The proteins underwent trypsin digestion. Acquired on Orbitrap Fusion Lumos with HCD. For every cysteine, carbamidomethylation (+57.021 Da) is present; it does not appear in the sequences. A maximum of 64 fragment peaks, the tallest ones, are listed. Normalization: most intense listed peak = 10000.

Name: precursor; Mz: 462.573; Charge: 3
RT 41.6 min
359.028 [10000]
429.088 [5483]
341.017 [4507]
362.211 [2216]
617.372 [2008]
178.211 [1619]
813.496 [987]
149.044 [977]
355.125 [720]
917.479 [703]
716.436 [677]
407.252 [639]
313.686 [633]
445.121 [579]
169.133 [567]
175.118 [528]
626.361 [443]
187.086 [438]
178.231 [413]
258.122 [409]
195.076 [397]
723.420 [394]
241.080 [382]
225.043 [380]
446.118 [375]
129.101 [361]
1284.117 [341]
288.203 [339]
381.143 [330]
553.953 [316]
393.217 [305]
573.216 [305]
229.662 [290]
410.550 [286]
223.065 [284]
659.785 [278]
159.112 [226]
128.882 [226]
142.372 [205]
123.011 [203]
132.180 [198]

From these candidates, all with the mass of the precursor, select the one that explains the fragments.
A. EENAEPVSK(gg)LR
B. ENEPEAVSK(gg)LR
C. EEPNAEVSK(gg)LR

Option A, EENAEPVSK(gg)LR. Matched b and y ions: 7 for A, 4 for B and 4 for C.

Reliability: high
Peak labels: 175.118 y_1, 241.080 b_2-H2O, 288.203 y_2, 355.125 b_3-H2O, 407.252 y_6++, 573.216 b_5, 617.372 y_4, 716.436 y_5, 813.496 y_6